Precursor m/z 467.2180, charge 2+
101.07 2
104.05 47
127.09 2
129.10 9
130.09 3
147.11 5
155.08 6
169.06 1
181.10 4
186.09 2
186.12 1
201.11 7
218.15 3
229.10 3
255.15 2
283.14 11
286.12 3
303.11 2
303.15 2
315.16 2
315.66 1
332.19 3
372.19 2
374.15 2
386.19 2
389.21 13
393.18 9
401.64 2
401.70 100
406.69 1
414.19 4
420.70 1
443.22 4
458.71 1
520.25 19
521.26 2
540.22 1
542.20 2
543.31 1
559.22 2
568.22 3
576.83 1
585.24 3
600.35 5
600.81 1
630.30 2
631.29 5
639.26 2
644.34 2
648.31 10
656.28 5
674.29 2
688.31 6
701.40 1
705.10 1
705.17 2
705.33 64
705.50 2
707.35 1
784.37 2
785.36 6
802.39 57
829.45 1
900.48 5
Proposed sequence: MPGQMGNAK
Est. probability: 99%
Formula: C37H64N12O12S2
Cleavages seen: 8 of 8
Protein: Large ribosomal subunit protein uL3 (rplC, B2UMU0)
Species: Akkermansia muciniphila
Neutral mass: 932.421 Da
Stretches of unproven order: none
Identified fragments:
- 101.07: imm. Q
- 104.05: imm. M
- 127.09: int(PG-CO)
- 129.10: y1-H2O
- 130.09: y1-NH3
- 147.11: y1
- 155.08: int(PG)
- 186.09: int(GQ)
- 201.11: a2
- 218.15: y2
- 229.10: b2
- 283.14: int(PGQ)
- 286.12: b3
- 303.11: int(MGN)
- 315.16: y3-NH3
- 332.19: y3
- 372.19: y4-NH3
- 374.15: int(GQMG)
- 386.19: a4
- 389.21: y4
- 393.18: y8-NH3 2+
- 401.70: y8 2+
- 414.19: b4
- 458.71: parent-NH3 2+
- 520.25: y5
- 585.24: int(PGQMGN)
- 631.29: y6-NH3
- 648.31: y6
- 688.31: y7-NH3
- 705.33: y7
- 785.36: y8-NH3
- 802.39: y8

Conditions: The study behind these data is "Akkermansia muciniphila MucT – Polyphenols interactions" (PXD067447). Sample species: Akkermansia muciniphila ATCC BAA-835. Experimental condition: strain: MucT (ATCC BAA-835); material: cells; medium: basal medium; treatment: vehicle control; time: 12 h. enzyme=trypsin. The peptide ions were fragmented by HCD; the mass spectrometer was Orbitrap Exploris 480.